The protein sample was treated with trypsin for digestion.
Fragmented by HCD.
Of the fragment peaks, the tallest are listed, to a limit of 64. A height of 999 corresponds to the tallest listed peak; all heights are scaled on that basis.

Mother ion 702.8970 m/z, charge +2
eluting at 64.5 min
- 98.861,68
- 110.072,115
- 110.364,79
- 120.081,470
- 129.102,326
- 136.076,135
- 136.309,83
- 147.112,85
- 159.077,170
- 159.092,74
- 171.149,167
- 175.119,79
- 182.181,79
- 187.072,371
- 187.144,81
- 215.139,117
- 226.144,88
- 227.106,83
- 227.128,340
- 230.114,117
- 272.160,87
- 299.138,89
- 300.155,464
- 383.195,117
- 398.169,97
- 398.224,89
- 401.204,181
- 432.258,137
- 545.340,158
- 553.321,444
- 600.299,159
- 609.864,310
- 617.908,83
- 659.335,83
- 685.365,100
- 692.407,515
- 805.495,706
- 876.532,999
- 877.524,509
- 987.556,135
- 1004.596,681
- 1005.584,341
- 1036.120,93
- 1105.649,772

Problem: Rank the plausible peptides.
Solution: DAITQALFLREK (near certain)

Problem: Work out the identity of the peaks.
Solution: 120.08 Imm-F; 129.10 y1-H2O; 147.11 y1; 159.08 a2; 187.07 b2; 187.14 int IT-CO; 215.14 int IT; 230.11 int TQ; 272.16 a3; 300.16 b3; 383.20 b4-H2O; 401.20 b4; 432.26 y3; 545.34 y4; 553.32 y9 2+; 600.30 b6; 609.86 y10 2+; 692.41 y5; 805.50 y6; 876.53 y7; 987.56 y8-NH3; 1004.60 y8; 1105.65 y9

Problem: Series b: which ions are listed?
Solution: b2, b3, b4 and b6.